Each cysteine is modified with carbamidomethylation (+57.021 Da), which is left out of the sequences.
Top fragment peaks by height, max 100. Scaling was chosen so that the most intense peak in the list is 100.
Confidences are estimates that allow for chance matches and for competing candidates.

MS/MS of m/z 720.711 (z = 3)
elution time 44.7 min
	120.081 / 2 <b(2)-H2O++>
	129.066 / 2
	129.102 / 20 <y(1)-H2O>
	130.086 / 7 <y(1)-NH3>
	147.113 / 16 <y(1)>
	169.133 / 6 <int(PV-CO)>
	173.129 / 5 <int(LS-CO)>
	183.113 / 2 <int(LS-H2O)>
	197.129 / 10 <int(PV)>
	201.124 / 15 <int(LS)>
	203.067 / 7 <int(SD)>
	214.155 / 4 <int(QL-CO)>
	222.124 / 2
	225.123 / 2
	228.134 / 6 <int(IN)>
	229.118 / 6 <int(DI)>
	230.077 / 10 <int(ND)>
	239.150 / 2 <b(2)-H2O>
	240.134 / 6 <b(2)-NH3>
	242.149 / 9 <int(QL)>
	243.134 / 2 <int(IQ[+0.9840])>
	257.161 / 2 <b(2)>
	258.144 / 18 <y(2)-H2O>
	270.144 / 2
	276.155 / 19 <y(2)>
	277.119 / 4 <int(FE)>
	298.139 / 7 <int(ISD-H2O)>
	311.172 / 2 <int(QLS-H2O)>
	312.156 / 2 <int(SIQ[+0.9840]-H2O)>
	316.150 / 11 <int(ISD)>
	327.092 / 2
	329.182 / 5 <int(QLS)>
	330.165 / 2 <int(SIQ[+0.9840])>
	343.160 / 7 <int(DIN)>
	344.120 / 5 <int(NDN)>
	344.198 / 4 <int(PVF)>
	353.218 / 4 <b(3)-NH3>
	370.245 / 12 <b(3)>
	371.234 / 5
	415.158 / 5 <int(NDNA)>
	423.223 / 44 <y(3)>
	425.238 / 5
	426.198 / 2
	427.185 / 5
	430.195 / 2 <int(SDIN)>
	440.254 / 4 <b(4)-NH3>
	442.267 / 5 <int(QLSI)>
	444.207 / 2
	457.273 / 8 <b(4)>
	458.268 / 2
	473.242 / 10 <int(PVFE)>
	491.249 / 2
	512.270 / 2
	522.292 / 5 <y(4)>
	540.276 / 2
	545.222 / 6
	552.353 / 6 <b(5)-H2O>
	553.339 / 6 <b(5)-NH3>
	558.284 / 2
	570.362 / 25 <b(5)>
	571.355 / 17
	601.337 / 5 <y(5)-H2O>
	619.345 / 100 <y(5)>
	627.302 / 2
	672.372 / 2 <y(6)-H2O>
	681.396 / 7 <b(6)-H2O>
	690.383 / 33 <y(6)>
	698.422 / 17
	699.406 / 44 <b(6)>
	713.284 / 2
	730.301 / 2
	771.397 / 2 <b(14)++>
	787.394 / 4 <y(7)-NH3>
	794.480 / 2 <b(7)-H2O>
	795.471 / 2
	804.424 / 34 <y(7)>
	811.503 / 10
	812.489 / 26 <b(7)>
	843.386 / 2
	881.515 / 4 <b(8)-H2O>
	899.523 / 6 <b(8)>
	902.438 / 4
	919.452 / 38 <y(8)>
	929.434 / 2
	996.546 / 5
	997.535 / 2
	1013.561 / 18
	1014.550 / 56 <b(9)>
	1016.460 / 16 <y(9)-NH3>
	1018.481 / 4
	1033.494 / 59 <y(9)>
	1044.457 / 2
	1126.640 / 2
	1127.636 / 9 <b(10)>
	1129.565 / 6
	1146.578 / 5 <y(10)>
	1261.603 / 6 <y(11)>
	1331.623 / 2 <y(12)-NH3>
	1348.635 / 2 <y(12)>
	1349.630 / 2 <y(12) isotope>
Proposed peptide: KQLSIQ[+0.9840]ISDINDNAPVFEK (99%)
Elemental formula: C95H154N24O33; Monoisotopic mass: 2159.1110 Da; Intensity explained: 85%; Backbone bonds with an ion: 17 of 18; From protein: Protocadherin-12 (PCDH12, Q9NPG4); Taxon: Homo sapiens; Observed mass: 2159.111 Da; Order not fixed by the main ion series: K1-Q2

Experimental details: The sample derives from Homo sapiens. The peptides result from digestion with trypsin. How were the ions fragmented? By HCD.